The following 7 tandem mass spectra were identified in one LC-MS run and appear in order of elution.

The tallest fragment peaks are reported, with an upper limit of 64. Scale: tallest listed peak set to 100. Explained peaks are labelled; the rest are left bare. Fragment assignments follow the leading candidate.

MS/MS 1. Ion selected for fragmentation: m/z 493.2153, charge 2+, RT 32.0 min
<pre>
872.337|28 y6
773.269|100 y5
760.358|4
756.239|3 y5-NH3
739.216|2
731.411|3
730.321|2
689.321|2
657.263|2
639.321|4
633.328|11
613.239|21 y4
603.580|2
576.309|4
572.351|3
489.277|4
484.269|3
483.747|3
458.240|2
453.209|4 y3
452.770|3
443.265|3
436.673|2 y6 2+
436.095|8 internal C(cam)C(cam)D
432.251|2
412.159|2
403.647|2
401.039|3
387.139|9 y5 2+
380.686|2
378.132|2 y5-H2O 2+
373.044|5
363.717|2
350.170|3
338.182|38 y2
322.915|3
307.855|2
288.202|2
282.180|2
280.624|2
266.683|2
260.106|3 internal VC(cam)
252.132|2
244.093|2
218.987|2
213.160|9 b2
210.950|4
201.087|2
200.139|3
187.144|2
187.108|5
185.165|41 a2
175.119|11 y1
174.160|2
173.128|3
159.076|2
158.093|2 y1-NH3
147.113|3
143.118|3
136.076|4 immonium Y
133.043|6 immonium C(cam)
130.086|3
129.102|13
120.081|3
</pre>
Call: IVC(cam)C(cam)DYR 0.99

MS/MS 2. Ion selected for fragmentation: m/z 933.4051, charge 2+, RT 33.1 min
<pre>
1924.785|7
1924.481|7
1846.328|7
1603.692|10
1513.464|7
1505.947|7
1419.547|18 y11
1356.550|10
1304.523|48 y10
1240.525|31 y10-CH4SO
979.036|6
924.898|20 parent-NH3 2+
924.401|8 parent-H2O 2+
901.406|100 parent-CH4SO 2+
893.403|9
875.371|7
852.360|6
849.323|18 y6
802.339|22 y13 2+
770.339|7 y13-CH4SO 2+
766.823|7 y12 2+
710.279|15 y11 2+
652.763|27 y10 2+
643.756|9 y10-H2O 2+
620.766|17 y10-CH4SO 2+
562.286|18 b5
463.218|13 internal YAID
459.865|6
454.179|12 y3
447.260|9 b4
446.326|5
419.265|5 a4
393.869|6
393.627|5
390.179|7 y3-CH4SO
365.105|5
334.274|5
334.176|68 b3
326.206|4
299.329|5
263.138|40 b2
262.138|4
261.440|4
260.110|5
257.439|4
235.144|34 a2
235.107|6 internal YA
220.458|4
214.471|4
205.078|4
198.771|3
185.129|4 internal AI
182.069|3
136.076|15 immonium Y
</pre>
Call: VYAIDPDKDHEEC(cam)M(ox)K 0.90

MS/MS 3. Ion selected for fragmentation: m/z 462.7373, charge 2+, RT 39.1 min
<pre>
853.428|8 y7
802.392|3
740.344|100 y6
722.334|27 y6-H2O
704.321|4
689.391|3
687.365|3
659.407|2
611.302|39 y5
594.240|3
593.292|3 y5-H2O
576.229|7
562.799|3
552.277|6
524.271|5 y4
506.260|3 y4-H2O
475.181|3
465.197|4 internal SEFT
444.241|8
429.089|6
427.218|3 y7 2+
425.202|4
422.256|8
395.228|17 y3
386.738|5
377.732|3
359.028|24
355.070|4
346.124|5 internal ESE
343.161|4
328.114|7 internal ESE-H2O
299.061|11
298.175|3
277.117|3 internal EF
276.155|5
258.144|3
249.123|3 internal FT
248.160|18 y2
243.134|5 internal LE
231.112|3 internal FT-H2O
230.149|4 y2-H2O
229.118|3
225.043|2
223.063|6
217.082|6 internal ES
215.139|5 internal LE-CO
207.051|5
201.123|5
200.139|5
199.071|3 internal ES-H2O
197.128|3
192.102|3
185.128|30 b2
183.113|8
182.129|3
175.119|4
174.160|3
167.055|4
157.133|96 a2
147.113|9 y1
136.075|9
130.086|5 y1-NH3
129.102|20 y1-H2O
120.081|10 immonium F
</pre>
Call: ALESEFTK 0.99

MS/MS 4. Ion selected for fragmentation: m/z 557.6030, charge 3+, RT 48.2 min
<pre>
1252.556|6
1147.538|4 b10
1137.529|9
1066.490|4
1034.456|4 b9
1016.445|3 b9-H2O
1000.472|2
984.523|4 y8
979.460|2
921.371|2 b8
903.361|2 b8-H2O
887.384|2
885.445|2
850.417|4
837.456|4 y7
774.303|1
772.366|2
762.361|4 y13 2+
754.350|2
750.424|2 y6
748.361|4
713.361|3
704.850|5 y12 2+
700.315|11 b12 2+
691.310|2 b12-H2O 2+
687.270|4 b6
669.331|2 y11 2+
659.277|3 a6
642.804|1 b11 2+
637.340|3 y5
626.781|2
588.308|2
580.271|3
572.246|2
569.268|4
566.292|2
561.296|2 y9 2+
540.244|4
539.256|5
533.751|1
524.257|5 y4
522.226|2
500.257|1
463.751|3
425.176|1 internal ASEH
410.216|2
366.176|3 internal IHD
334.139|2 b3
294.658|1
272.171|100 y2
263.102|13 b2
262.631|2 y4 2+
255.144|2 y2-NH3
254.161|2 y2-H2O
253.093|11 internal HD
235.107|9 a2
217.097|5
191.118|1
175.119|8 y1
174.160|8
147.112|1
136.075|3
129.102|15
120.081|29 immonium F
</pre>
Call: FDASEHFSLIHDPR 0.99

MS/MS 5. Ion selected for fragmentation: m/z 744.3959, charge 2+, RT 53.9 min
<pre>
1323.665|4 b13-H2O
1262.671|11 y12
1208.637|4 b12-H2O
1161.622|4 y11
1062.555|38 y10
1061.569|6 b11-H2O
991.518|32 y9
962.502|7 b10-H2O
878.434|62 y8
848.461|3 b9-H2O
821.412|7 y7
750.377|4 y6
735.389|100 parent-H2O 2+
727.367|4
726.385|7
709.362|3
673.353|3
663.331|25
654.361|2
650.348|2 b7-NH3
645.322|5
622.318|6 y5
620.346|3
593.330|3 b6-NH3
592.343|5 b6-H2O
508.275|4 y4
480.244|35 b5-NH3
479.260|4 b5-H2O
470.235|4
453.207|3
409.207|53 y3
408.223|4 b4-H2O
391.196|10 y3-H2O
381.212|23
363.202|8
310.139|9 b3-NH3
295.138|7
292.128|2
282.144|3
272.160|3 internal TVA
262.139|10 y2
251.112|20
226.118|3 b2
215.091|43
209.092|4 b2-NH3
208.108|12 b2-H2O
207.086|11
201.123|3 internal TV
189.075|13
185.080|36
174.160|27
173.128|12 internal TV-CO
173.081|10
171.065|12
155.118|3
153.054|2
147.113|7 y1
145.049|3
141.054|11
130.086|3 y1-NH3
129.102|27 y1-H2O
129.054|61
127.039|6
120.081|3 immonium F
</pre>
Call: QPTVAIGAQNVFDK 0.99

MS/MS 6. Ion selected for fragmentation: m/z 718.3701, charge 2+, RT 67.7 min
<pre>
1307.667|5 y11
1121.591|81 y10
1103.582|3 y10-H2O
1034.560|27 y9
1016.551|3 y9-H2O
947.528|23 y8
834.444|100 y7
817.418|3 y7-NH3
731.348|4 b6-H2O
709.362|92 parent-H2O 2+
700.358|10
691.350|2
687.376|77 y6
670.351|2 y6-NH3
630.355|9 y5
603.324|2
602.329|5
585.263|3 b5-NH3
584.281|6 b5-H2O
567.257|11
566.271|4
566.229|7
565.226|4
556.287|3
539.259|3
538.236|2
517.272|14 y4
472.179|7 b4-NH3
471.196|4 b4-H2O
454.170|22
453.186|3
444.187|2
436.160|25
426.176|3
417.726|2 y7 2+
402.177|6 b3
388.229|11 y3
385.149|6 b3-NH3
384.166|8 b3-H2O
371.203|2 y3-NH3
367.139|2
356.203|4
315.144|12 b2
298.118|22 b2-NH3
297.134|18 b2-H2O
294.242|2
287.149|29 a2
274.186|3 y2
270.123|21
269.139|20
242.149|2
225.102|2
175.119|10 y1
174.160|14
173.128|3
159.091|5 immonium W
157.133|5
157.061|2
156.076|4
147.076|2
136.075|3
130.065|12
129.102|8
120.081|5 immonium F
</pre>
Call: QWSSLFGLENVR 0.99

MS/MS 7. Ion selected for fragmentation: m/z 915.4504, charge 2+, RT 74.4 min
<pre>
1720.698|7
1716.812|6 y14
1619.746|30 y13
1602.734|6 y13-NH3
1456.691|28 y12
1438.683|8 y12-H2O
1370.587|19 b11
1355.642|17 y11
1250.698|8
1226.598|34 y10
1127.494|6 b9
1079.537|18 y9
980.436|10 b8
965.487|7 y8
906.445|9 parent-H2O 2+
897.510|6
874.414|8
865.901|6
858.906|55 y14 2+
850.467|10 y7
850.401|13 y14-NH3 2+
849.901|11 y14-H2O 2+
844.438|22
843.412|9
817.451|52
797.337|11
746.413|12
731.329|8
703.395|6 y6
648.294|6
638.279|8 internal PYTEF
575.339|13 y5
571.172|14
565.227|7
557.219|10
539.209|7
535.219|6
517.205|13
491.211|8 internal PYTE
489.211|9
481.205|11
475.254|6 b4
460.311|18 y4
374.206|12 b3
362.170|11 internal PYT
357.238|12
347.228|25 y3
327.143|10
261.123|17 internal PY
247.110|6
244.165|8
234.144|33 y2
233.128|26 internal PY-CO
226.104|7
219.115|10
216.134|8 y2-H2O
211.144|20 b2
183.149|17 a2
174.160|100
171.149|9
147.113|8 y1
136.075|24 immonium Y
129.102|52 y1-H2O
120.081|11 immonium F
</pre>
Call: IPYTEFNDFQDILSK 0.99

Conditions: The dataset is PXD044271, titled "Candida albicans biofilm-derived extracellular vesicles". Sample species: Candida albicans. Recorded for this sample: strain: SC5314; material: biofilm-derived extracellular vesicles; medium: RPMI 1640 with HEPES; time: 48 h biofilm growth. The protease used was trypsin. For these measurements the instrument was Q Exactive HF.